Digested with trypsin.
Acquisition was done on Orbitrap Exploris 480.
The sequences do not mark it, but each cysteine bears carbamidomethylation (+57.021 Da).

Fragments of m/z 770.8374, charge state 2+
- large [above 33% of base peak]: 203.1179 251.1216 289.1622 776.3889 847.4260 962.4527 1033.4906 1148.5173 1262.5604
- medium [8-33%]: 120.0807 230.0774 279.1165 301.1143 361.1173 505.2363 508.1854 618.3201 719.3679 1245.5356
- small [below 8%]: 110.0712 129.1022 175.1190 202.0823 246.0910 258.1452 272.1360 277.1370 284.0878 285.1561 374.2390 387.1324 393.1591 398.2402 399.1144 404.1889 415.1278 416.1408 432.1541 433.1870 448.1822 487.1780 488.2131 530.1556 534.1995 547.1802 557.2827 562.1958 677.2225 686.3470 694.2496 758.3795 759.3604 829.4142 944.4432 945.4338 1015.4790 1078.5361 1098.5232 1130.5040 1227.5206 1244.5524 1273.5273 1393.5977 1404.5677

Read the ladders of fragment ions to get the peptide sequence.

Neutral precursor mass: 1539.660 Da, from m/z 770.8374 at charge 2+.

The y ladder begins at 19.018 (water plus a proton) and is read from the C-terminus:
y1 175.1190: +156.1012 = R
y2 289.1622: +114.0432 = N
y3 404.1889: +115.0267 = D
y4 505.2363: +101.0474 = T
y5 618.3201: +113.0838 = L/I
y6 719.3679: +101.0478 = T
y7 776.3889: +57.0210 = G
y8 847.4260: +71.0371 = A
y9 962.4527: +115.0267 = D
y10 1033.4906: +71.0379 = A
y11 1148.5173: +115.0267 = D
y12 1262.5604: +114.0431 = N
y13 1393.5977: +131.0373 = M
Interval from the last y ion to the full peptide (MH+): 147.07 = F

b ions: N-terminus first, starting mass one proton (1.007):
b2 279.1165: +278.1092 = possibly D + Y, or F + M
b3 393.1591: +114.0426 = N
b4 508.1854: +115.0263 = D
b? 694.2496: +186.0642 = possibly W, or A + D, or E + G

Matched to FMNDADAGTITDNR, 1539.662 Da calc. The steps do not tell L from I, so the letters chosen there are not shown by the ladders.

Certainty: confident, 99%
Peaks accounted for: y1 at 175.1190 | y2 at 289.1622 | y3 at 404.1889 | y4 at 505.2363 | y5 at 618.3201 | y6 at 719.3679 | y7 at 776.3889 | y8 at 847.4260 | y9 at 962.4527 | y10 at 1033.4906 | y11 at 1148.5173 | y12 at 1262.5604 | y13 at 1393.5977 | b2 at 279.1165 | b3 at 393.1591 | b4 at 508.1854 | b6 at 694.2496 | y2-NH3 at 272.1360 | y4-NH3 at 488.2131 | y7-H2O at 758.3795 | y7-NH3 at 759.3604 | y8-H2O at 829.4142 | y9-H2O at 944.4432 | y9-NH3 at 945.4338 | y10-H2O at 1015.4790 | y11-H2O at 1130.5040 | y12-H2O at 1244.5524 | y12-NH3 at 1245.5356 | b5-NH3 at 562.1958 | b6-NH3 at 677.2225 | a2 at 251.1216 | int. ND-CO at 202.0823 | int. ND at 230.0774 | int. MN at 246.0910 | int. NDA at 301.1143 | int. MND at 361.1173 | int. NDAD at 416.1408 | int. MNDA at 432.1541 | F immonium at 120.0807